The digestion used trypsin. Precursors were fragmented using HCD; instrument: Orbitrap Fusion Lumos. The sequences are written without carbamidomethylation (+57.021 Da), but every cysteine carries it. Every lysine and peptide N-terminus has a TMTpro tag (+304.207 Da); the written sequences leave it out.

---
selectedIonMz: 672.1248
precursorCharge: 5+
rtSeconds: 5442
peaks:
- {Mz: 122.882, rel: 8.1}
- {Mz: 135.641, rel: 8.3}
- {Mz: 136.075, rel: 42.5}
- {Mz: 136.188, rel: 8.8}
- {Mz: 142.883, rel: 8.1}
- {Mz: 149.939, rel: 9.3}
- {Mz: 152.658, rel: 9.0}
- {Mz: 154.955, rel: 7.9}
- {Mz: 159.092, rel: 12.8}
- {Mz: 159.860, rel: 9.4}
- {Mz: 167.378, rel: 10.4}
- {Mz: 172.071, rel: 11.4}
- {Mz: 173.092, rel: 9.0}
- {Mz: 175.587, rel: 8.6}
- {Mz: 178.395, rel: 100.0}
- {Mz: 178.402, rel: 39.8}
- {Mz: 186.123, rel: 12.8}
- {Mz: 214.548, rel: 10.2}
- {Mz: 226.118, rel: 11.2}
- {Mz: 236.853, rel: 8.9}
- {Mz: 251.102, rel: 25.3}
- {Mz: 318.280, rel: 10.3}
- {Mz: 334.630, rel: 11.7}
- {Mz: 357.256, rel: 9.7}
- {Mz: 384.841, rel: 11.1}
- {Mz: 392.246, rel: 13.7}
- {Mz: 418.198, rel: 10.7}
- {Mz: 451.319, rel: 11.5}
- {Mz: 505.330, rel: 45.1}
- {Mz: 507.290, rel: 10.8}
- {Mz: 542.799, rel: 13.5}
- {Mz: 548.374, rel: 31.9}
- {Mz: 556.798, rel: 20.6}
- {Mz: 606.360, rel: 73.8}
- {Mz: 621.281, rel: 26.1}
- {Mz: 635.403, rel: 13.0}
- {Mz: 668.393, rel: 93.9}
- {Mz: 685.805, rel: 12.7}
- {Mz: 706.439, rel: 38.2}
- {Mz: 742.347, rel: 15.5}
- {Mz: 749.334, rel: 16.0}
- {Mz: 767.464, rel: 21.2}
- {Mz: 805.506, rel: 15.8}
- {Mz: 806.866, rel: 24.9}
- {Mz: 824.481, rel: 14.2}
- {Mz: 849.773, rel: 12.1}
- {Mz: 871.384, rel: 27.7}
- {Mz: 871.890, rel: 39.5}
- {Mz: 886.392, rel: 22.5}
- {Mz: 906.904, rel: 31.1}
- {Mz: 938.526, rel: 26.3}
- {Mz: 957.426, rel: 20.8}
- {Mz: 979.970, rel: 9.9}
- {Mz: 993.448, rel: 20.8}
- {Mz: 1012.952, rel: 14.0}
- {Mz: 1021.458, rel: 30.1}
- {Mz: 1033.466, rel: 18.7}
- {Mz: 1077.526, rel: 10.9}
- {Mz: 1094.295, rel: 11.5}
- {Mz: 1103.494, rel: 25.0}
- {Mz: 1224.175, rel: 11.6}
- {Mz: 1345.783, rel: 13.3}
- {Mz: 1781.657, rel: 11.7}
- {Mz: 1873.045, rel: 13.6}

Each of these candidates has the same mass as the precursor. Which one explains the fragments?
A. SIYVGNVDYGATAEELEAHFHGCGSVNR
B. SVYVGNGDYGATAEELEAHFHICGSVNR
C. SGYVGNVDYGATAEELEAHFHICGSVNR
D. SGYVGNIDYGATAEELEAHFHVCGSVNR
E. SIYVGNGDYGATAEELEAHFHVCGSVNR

Option A.

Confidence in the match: very high, 99%
Assigned peaks:
  668.393 b3
  505.330 b2
  136.075 imm. Y
  871.890 y15++ M+1
  906.904 y16++
  1021.458 y19++
  871.384 y15++
  938.526 b6
  621.281 y11++
  806.866 y14++
  886.392 y8
  767.464 b4
  957.426 y17++
  1033.466 y9
  749.334 y7
  742.347 y13++
  824.481 b5
  1012.952 y19-NH3++
  392.246 b1
  685.805 y12++